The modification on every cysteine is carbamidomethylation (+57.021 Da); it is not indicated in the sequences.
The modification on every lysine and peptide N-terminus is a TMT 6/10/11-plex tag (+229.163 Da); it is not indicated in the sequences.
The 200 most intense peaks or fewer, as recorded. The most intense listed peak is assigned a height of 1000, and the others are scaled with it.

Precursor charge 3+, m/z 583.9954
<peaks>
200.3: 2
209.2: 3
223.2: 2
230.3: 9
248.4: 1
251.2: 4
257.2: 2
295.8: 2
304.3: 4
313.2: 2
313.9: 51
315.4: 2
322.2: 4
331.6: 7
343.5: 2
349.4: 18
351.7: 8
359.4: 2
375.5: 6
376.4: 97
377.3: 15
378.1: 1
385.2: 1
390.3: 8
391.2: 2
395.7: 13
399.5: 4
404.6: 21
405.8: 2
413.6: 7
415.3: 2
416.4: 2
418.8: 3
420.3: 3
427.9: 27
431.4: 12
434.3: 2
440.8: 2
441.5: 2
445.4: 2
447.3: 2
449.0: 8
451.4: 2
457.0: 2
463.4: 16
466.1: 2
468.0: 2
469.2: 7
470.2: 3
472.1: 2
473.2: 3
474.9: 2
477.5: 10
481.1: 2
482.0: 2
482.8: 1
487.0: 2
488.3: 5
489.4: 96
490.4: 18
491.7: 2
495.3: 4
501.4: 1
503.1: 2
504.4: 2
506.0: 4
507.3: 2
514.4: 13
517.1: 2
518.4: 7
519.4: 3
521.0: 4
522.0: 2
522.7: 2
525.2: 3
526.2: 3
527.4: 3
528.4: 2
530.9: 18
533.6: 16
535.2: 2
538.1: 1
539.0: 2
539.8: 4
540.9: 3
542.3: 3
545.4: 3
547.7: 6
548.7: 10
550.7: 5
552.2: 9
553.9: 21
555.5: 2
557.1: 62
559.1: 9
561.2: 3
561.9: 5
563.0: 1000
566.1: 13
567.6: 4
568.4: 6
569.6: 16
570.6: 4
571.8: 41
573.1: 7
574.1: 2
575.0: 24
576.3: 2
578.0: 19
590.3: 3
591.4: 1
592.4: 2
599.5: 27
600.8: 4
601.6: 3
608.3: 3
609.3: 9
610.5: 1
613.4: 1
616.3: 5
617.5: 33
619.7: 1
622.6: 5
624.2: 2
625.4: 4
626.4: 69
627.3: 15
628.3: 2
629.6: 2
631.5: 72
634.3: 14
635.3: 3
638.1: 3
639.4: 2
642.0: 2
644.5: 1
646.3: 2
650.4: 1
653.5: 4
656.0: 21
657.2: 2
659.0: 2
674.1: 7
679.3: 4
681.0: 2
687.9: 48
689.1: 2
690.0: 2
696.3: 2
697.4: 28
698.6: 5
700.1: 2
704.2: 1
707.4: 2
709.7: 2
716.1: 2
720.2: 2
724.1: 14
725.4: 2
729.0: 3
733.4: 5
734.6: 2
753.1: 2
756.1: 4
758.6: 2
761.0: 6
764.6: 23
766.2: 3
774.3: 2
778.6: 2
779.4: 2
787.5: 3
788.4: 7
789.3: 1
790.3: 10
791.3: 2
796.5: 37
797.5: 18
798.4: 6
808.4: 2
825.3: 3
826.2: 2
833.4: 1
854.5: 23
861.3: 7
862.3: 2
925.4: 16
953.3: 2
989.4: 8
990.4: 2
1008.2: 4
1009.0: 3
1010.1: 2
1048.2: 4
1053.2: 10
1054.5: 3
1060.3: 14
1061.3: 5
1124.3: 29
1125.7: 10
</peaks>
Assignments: y3++ = 313.9, y1 = 376.4, y1 isotope = 377.3, b6++ = 427.9, y2 = 489.4, y2 isotope = 490.4, b9-H2O++ = 553.9, b9++ = 563.0, y3 = 626.4, y3 isotope = 627.3, b10++ = 631.5, y4 = 697.4, b6 = 854.5
Best candidate: M(+15.99)GVTYGAQAHLK (prob. 99%)
Formula: C72[13C]8H130N18[15N]2O21S
Monoisotopic mass: 1748.9649 Da
Mass error: -0.3 ppm
Source protein: Sarcosine dehydrogenase, mitochondrial (SARDH, Q9UL12)
Protein positions: 893-904
Residues whose order the peaks leave open: M1-G6, A7-Q8

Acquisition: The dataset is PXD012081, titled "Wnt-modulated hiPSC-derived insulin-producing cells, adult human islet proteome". Derived from Homo sapiens. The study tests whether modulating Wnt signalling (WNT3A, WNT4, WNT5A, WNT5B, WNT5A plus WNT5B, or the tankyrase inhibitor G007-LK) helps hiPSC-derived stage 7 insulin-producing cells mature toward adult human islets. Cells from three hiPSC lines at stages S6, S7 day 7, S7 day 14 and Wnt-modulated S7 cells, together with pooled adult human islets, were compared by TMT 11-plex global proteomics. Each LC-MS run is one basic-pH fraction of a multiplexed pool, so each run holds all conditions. Sample conditions: run type: fraction series; material: hiPSC-derived pancreatic endocrine cells and adult pancreatic islets (mixed in TMT pool); extract: basic pH reversed-phase peptide fraction. Cleavage enzyme: trypsin. For these measurements the instrument was Orbitrap Fusion and fragmentation was done by CID. Expect fragment mass errors of up to 0.5 m/z.